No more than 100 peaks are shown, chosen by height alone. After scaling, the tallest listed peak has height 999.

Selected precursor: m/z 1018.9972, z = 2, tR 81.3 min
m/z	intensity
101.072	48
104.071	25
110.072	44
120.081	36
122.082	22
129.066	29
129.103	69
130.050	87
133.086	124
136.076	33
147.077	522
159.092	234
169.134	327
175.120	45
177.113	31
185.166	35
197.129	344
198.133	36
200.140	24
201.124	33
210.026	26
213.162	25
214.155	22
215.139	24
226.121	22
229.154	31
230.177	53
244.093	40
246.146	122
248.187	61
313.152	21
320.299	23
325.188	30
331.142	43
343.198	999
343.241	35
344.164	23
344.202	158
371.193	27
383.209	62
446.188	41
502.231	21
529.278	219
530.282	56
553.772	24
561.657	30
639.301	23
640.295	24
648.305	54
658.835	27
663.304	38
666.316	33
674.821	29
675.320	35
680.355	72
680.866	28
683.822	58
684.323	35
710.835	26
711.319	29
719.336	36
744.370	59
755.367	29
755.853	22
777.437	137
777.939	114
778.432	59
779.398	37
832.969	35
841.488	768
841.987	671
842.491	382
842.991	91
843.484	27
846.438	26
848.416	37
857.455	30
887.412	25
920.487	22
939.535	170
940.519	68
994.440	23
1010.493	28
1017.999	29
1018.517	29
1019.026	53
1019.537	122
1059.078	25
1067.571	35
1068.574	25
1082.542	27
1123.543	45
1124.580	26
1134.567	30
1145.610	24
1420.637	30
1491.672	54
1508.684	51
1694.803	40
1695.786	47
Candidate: QIEGHTIC[Carbamidomethyl]ALGDAAAWPVQ
Assignment confidence: 99%
Modified residues: carbamidomethylation on C8 | Chemical formula: C89H137N25O28S | Share of listed intensity explained: 48% | Bonds covered: 11 of 18 | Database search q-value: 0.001 | Neutral mass: 2035.980 Da | Order taken from the database: Q1-E3, G4-T6, C8-L10, G11-D12
Ions assigned: 101.072 a1+, 110.072 imm(H), 129.066 y1-H2O+, 130.050 y1-NH3+, 147.077 y1+, 159.092 imm(W), 169.134 internal PV-CO, 197.129 internal PV, 198.133 internal PV isotope, 214.155 a2+, 215.139 internal TI, 244.093 internal GDA, 246.146 y2+, 325.188 y3-H2O+, 343.198 y3+, 344.202 y3+ isotope, 371.193 b3+, 383.209 internal WPV, 529.278 y4+, 530.282 y4+ isotope, 553.772 b10-NH3++, 639.301 b12-H2O++, 648.305 b12++, 666.316 b6+, 674.821 b13-H2O++, 675.320 b13-NH3++, 683.822 b13++, 684.323 b13++ isotope, 710.835 b14-NH3++, 719.336 b14++, 779.398 b7+, 887.412 b17-H2O++, 1010.493 precursor-NH3++, 1123.543 b10+, 1420.637 b14-NH3+, 1491.672 b15-NH3+, 1694.803 b16+

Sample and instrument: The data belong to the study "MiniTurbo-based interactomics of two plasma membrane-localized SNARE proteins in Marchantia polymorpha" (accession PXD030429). The specimen is from Marchantia polymorpha. Protein digestion was performed with trypsin. Mass spectrometer: Q Exactive. Fragmentation method: HCD.